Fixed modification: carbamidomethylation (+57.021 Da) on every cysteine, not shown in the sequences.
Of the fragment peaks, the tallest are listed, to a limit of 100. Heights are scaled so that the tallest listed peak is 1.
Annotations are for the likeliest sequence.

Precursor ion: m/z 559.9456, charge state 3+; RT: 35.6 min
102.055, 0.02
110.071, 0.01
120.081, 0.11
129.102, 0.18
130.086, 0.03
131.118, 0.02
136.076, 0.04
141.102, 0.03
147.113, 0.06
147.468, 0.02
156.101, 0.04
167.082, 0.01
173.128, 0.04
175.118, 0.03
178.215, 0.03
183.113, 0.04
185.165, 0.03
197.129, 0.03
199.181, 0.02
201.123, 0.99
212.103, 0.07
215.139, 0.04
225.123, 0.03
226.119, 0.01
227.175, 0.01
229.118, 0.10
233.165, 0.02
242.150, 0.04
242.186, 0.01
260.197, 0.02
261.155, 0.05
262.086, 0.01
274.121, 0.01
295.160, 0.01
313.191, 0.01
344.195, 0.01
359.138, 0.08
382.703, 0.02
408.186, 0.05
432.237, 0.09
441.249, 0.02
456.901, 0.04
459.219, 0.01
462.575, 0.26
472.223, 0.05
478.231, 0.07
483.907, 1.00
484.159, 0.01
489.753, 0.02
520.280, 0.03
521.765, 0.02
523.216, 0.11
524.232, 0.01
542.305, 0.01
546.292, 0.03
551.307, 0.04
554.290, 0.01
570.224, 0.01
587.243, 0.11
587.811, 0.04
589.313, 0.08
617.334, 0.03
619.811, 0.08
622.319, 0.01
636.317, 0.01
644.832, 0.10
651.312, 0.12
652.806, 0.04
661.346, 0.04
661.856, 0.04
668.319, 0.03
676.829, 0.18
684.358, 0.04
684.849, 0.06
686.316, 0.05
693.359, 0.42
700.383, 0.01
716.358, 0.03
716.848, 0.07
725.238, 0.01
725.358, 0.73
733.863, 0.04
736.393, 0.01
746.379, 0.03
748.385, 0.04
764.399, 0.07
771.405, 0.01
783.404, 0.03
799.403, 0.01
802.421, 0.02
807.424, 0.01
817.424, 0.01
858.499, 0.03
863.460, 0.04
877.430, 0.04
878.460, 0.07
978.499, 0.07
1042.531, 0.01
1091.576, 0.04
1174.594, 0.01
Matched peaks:
mz,ion
147.113,y1
261.155,y2
408.186,y3
523.216,y4
651.312,y5
764.399,y6
382.703,y6^2
863.460,y7
432.237,y7^2
978.499,y8
489.753,y8^2
1091.576,y9
546.292,y9^2
619.811,y10^2
676.829,y11^2
725.358,y12^2
483.907,y12^3
229.118,b2
587.243,b5
129.102,y1-H2O
130.086,y1-NH3
344.195,y3-CH4SO
459.219,y4-CH4SO
746.379,y6-H2O
587.811,y10-CH4SO^2
644.832,y11-CH4SO^2
668.319,y11-NH3^2
693.359,y12-CH4SO^2
716.358,y12-H2O^2
716.848,y12-NH3^2
570.224,b5-NH3
201.123,a2
212.103,int PN
242.186,int LK
262.086,int NM[Oxidation]
359.138,int PNM[Oxidation]
472.223,int IPNM[Oxidation]
686.316,int PNM[Oxidation]LDV
Candidate peptides:
- DIPNM[Oxidation]LDVLKDM[Oxidation]NK [99%]
PTMs: oxidation on M5 and oxidation on M12 | Molecular formula: C70H120N18O25S2 | Precursor mass error: +2.2 ppm | Matched intensity: 72% | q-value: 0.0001 | Measured neutral mass: 1676.815 Da

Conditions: Experimental condition: run type: standard; material: synthetic tryptic peptide pool. How were the spectra acquired? On Orbitrap Fusion ETD, using HCD. Source: synthetic peptides.